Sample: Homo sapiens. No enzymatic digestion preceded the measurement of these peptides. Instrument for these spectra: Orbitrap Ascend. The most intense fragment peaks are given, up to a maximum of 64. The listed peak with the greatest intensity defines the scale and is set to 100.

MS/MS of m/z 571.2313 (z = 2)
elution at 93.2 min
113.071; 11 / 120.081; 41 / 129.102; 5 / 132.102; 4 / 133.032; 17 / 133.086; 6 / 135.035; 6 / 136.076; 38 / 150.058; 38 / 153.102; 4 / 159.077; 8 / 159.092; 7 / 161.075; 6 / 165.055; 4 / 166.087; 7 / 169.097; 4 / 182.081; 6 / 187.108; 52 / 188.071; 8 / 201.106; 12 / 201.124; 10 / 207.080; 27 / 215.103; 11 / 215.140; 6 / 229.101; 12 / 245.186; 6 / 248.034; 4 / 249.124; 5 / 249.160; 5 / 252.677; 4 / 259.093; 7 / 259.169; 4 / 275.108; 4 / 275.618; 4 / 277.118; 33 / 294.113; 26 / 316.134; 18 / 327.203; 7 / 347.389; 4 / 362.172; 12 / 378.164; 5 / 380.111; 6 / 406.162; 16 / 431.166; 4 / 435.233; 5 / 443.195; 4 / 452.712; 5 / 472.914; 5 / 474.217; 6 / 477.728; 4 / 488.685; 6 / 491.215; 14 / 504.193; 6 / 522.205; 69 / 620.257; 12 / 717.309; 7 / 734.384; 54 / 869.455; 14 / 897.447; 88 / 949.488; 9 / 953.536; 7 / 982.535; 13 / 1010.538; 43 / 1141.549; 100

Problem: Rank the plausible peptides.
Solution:
- DVFEEPMSGM | 99%

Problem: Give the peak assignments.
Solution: 120.081 is imm F, 150.058 is y1, 187.108 is a2, 207.080 is y2, 215.103 is b2, 294.113 is y3, 316.134 is int PMS, 362.172 is b3, 406.162 is int FEE, 491.215 is b4, 504.193 is y5-H2O, 522.205 is y5, 620.257 is b5, 717.309 is b6

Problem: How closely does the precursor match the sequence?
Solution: m/z calculated: 571.2307. Resulting error: +1.1 ppm.

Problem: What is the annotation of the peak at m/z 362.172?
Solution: m/z 362.172, ion b3, the first 3 residues (DVF), charge 1+.